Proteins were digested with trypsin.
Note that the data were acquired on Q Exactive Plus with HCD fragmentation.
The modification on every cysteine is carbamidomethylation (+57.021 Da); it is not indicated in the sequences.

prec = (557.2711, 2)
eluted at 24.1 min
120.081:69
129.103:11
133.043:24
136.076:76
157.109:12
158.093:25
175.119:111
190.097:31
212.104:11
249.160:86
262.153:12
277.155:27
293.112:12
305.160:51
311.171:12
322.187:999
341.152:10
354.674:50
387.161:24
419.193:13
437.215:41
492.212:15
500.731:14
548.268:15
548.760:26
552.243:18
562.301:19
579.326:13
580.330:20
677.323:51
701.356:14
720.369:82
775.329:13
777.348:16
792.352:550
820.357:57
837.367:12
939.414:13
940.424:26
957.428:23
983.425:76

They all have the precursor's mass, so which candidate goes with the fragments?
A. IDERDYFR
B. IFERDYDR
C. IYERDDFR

C. Looking at matched b and y ions, we get 5 for A, 3 for B and 12 for C.

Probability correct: 0.99
Fragment ions:
ion	m/z
y1	175.119
y2	322.187
y3	437.215
y4	552.243
y5^2	354.674
y6^2	419.193
y7^2	500.731
b2	277.155
b4	562.301
b5	677.323
b6	792.352
b7	939.414
y1-H2O	157.109
y1-NH3	158.093
y2-NH3	305.160
y6-NH3	820.357
y7-NH3	983.425
y7-NH3^2	492.212
b6-NH3	775.329
a2	249.160
prec-H2O^2	548.268
prec-NH3^2	548.760
internal YE	293.112
internal RDD	387.161
F immonium	120.081
Y immonium	136.076